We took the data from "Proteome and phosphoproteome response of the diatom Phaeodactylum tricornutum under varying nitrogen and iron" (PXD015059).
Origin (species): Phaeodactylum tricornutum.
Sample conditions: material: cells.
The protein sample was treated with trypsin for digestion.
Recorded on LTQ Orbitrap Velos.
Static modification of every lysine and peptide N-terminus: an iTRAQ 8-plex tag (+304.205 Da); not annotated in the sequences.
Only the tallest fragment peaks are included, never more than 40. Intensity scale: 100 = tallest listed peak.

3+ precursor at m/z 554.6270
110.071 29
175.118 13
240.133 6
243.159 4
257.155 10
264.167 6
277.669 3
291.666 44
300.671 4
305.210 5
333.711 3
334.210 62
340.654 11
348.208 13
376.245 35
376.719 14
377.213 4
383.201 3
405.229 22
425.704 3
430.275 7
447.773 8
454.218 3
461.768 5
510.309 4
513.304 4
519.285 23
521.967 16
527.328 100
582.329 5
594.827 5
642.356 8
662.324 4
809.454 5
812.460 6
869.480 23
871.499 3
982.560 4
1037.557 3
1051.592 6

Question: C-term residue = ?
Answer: R, arginine.

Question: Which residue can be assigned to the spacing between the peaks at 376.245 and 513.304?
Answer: Between the peaks lies a gap of 137.059, matching histidine (H), for which the residue mass is 137.059.

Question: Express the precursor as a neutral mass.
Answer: In daltons, 1660.859, from (m/z − 1.00728) × 3.

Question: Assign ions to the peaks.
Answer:
y1 +R: 175.118
y4 +AAL: 430.275
y5 +P: 527.328
y5(2+): 264.167
y6 +D: 642.356
y8 +GL: 812.460
y9 +G: 869.480
y10 +L: 982.560
b1 +A: 376.245
b2 +H: 513.304
b2(2+): 257.155
b3(2+) +S(+79.97): 340.654
b5(2+) +LG: 425.704
b6(2+) +G: 454.218
y5-NH3: 510.309
y11-H3PO4: 1051.592
y12-H3PO4(2+): 594.827
b3-H3PO4: 582.329
b3-H3PO4(2+): 291.666
b4-H3PO4(2+): 348.208
b5-H3PO4(2+): 376.719
b6-H3PO4: 809.454
b6-H3PO4(2+): 405.229
b7-H3PO4(2+): 461.768
b8-H3PO4: 1037.557
b8-H3PO4(2+): 519.285
parent-H3PO4(3+): 521.967
int(PAA): 240.133
imm(H): 110.071
intact tag: 305.210

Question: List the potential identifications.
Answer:
- AHS(+79.97)LGGLDPAALR [0.99]

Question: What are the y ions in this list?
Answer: y1, y4, y5, y6, y8, y9 and y10.

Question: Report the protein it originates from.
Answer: Uncharacterized protein (PTTT1_LOCUS33967, A0A8J9X5G6), residues 226 to 238.

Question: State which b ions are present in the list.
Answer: b1, b2, b3, b5 and b6.